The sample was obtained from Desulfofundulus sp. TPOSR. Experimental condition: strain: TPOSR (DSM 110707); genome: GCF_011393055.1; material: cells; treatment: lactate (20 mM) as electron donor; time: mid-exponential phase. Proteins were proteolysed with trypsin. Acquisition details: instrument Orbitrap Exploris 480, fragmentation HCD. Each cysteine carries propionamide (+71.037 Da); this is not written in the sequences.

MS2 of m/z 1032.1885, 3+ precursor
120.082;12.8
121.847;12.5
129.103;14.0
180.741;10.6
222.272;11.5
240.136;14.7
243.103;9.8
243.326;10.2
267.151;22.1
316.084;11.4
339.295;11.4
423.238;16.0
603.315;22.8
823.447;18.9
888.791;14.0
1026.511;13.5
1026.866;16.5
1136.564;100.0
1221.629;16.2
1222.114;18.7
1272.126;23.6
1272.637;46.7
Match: FFEKTGIPFTEHLIDDYRLAYDTFR
Estimated confidence: 0.60
Observed mass: 3093.544 Da
Peak assignments:
423.238: y3
1136.564: y18^2
1221.629: y20^2
1272.126: y21^2
823.447: b7
267.151: a2
1026.511: prec-17^3
120.082: immonium F
1272.637: y21^2+i